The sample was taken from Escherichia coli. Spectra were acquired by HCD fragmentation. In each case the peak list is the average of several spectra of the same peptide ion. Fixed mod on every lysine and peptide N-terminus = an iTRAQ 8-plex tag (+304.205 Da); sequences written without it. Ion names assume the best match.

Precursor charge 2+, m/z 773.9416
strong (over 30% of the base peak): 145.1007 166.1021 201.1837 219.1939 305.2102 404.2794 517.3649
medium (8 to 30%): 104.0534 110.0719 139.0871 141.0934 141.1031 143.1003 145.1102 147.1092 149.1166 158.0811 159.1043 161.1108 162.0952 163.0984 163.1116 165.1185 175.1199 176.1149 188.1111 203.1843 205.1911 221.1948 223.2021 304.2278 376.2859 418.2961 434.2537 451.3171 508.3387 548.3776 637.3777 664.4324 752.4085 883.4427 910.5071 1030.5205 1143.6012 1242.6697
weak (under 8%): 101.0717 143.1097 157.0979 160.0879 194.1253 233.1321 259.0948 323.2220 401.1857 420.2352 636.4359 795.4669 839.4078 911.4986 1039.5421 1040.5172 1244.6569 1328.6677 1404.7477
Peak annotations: 104.05 -> imm(M); 305.21 -> intact tag; 376.29 -> a1; 404.28 -> b1; 451.32 -> y1; 508.34 -> y2; 517.36 -> b2; 636.44 -> a3; 637.38 -> y3; 664.43 -> b3; 752.41 -> y4; 795.47 -> b4; 883.44 -> y5; 910.51 -> b5; 911.50 -> b5 iso1; 1030.52 -> y6; 1039.54 -> b6; 1143.60 -> y7
Best match: VIFMDEGK [99%]
Theoretical neutral mass: 1545.8686 Da | Matched intensity: 34% | From protein: Glutamate/aspartate import ATP-binding protein GltL (gltL, P0AAG3)